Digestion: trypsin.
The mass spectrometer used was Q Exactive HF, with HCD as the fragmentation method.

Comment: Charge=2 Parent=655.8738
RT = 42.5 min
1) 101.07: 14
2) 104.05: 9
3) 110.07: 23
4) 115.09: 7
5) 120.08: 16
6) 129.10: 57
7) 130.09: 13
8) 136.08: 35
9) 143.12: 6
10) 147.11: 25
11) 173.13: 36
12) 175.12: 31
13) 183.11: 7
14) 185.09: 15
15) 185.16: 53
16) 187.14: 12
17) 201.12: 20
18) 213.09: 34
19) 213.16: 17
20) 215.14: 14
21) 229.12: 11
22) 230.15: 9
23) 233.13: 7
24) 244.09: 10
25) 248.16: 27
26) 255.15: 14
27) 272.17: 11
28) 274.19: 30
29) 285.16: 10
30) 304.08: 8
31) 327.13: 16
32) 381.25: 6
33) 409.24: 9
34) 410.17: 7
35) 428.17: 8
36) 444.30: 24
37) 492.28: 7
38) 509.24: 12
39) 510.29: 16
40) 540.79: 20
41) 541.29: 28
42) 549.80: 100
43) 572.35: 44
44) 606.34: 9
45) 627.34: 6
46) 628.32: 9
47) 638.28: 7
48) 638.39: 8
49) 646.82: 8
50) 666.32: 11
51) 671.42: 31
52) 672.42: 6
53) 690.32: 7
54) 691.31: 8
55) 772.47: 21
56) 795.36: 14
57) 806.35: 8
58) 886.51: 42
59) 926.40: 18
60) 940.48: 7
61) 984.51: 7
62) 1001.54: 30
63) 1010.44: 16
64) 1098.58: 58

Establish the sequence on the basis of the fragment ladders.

The precursor ion (m/z 655.8738, charge 2+) has a neutral mass of 1309.733 Da.

y series, reading in from the C-terminus, initial value water plus a proton (19.018):
y1 175.12: +156.10 = R
y2 274.19: +99.07 = V
y4 444.30: +170.11 = a gap that fits A + V, or G + L/I (order open)
y5 572.35: +128.05 = Q
y6 671.42: +99.07 = V
y7 772.47: +101.05 = T
y8 886.51: +114.04 = N
y9 1001.54: +115.03 = D
y10 1098.58: +97.04 = P
Beyond the last y ion, up to the whole peptide (MH+): 212.16 = a gap that fits L/I + V (order open)

Sequence with mass gaps: <212.16>PDNTVQ<170.11>VR.

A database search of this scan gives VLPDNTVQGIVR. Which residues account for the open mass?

212.16 = VL (calculated 212.152)
170.11 = GI (calculated 170.106)
Its calculated mass is 1309.735 Da, and the precursor gives 1309.733.

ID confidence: very high
Peak assignments: imm Q = 101.07, int. TV-CO = 173.13, y(1) = 175.12, int. TV-H2O = 183.11, int. PD-CO = 185.09, a(2) = 185.16, int. TV = 201.12, int. PD = 213.09, b(2) = 213.16, y(2) = 274.19, int. VQG = 285.16, int. PDN = 327.13, int. PDNT = 428.17, y(4) = 444.30, y(10)-H2O(2+) = 540.79, y(10)-NH3(2+) = 541.29, y(10)(2+) = 549.80, y(5) = 572.35, y(11)(2+) = 606.34, y(6) = 671.42, y(7) = 772.47, y(8) = 886.51, y(9)-NH3 = 984.51, y(9) = 1001.54, y(10) = 1098.58